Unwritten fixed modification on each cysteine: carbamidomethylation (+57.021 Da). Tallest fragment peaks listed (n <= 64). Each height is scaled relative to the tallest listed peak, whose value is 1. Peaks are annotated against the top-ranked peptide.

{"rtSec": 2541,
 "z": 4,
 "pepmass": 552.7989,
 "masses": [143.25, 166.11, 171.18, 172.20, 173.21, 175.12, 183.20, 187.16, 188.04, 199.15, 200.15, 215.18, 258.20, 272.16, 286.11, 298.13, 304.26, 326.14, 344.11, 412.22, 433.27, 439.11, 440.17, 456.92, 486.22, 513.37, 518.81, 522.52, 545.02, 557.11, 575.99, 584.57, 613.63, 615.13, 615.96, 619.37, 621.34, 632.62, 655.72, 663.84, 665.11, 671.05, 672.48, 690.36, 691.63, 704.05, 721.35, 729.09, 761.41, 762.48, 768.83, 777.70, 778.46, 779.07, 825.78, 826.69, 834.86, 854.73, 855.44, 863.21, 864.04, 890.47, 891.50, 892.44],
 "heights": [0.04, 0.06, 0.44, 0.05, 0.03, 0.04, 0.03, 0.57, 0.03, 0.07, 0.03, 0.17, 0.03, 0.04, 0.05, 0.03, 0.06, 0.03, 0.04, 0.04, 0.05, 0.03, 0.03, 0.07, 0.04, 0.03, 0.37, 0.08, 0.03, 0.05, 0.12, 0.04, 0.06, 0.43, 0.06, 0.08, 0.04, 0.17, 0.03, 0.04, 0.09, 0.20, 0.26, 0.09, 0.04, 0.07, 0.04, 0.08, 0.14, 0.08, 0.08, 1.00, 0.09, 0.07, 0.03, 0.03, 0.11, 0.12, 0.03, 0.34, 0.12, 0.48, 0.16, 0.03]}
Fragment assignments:
175.12  y1
615.13  y11^2
672.48  y12^2
729.09  y13^2
777.70  y14^2
518.81  y14^3
834.86  y15^2
863.21  y16^2
575.99  y16^3
632.62  y18^3
671.05  y19^3
199.15  b2
171.18  a2
286.11  a3
Top candidate: VVDGLGNPIDGKGPIQSTERR
P(correct): 99%
PTMs: none
Calculated monoisotopic mass: 2207.1658 Da
Precursor mass error: +0.3 ppm
Bonds covered: 9 of 20
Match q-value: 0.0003
Species: Methylorubrum extorquens
Measured neutral mass: 2207.166 Da
Order not fixed by the main ion series: G4-L5, G11-R20

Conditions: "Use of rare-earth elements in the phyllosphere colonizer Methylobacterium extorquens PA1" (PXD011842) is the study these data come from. Derived from Methylorubrum extorquens PA1. Sample conditions: strain: PA1; material: bacterial cells. The digestion used trypsin. Instrument: Orbitrap Fusion, HCD. Expect fragment mass errors of up to 0.5 m/z.